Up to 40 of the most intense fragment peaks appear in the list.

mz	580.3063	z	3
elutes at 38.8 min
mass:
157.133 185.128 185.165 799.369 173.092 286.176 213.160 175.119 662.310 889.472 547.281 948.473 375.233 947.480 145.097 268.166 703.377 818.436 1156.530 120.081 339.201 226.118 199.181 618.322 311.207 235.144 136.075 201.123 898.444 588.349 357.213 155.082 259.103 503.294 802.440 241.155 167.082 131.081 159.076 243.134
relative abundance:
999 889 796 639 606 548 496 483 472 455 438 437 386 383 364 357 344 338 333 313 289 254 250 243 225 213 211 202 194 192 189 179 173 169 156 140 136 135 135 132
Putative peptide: LATALLSGNVHDGDTVR
Reliability: almost certain
Elemental formula: C73H123N23O26
Intensity explained: 56%
Measured neutral mass: 1737.897 Da
Fragment annotation:
ion	m/z
int AT-CO	145.097
int AT-H2O	155.082
a2	157.133
int AT	173.092
y1	175.119
b2	185.128
int LS	201.123
int SGN	259.103
b3-H2O	268.166
b3	286.176
b4-H2O	339.201
b4	357.213
y3	375.233
y5	547.281
y6	662.310
y7	799.369
y8	898.444
y11	1156.530

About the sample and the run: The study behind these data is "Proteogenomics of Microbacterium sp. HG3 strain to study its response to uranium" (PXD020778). Sample origin: Microbacterium sp. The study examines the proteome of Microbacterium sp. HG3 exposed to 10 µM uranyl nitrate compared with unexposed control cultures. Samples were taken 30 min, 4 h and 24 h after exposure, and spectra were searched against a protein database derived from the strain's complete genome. The sample: strain: HG3. Cleavage enzyme: trypsin. The instrument used was Q Exactive HF.